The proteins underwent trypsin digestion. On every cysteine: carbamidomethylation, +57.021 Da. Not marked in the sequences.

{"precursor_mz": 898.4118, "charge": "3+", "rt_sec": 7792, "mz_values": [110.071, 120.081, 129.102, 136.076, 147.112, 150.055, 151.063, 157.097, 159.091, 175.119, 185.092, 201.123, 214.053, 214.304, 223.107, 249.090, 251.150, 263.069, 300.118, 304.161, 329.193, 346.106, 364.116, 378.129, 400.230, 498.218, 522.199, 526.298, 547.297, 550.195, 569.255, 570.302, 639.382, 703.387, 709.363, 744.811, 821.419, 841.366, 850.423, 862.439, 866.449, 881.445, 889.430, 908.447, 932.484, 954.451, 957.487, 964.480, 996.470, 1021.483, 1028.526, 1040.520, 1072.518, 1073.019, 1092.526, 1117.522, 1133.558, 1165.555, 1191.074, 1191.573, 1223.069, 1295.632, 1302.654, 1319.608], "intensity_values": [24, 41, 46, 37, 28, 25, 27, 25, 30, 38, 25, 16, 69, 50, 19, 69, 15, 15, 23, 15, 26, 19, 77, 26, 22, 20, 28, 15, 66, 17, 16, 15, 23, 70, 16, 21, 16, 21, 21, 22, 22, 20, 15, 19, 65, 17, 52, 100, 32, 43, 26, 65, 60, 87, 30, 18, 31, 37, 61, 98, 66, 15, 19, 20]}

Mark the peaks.
175.119: y1; 329.193: y3; 400.230: y4; 547.297: y5; 703.387: y7; 850.423: y8; 1021.483: y10; 1092.526: y11; 1072.518: y20 2+; 1165.555: y21 2+; 1223.069: y22 2+; 249.090: b2; 364.116: b3; 550.195: b4; 744.811: b12 2+; 957.487: y10-CH4SO; 1028.526: y11-CH4SO; 1040.520: y20-CH4SO 2+; 1133.558: y21-CH4SO 2+; 1191.074: y22-CH4SO 2+; 185.092: b2-CH4SO; 300.118: b3-CH4SO; 346.106: b3-H2O; 522.199: a4; 120.081: imm(F); 159.091: imm(W); 1073.019: y20 2+ iso1; 1191.573: y22-CH4SO 2+ iso1

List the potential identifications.
TM(+15.99)DWSEPRPEWGLAGNM(+15.99)GVFAGPR (98%)

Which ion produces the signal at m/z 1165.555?
It is y21 2+ at m/z 1165.555: the last 21 residues (WSEPRPEWGLAGNMGVFAGPR), charge 2+.